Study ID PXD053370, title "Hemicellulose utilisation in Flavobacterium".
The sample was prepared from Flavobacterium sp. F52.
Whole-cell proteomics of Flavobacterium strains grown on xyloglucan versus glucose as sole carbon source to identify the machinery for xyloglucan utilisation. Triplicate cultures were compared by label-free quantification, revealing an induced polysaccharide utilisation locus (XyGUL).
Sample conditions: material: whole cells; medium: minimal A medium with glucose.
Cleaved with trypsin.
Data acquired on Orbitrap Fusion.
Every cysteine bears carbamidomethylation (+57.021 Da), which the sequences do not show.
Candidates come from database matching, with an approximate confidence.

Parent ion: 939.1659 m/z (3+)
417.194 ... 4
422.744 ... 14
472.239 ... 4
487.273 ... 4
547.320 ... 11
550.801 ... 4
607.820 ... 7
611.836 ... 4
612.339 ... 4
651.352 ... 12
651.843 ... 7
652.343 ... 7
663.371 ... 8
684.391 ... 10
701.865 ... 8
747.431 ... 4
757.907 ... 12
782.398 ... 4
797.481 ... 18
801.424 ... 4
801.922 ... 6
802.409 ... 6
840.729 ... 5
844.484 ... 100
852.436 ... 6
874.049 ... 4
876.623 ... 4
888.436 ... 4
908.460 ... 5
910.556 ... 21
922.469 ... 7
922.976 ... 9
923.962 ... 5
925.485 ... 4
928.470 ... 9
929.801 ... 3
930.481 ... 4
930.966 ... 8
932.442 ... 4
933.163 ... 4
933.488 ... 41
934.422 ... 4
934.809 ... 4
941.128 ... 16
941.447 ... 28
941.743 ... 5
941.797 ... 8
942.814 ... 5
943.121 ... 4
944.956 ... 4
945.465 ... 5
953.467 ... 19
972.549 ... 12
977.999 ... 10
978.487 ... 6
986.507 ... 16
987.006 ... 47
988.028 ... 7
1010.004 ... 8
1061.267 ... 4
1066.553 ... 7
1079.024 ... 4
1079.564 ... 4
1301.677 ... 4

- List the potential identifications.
  LKN[Deamidated]DVILISDTGMISNQQPSITTGLR - 0.95

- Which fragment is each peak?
  844.484 -> y_8; 933.488 -> p-NH3^3; 910.556 -> b_8; 953.467 -> y_18^2; 797.481 -> b_7; 986.507 -> b_18^2; 422.744 -> y_8^2; 757.907 -> b_14^2; 651.352 -> y_12^2; 972.549 -> y_9; 547.320 -> y_5; 684.391 -> b_6; 977.999 -> b_18-NH3^2; 922.976 -> b_17^2 13C; 1010.004 -> y_19^2; 1066.553 -> y_20^2; 922.469 -> b_17^2; 607.820 -> y_11^2; 801.922 -> y_15^2; 852.436 -> y_16^2; 945.465 -> y_18-NH3^2 13C; 747.431 -> y_7; 933.163 -> p-H2O^3; 1301.677 -> y_12; 417.194 -> int. ISDT; 801.424 -> b_15^2; 944.956 -> y_18-NH3^2; 550.801 -> y_10^2; 472.239 -> b_4

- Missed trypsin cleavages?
  Total missed: 1 (after K2).

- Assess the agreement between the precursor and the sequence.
  -1.4 ppm, based on a calculated m/z of 939.1672.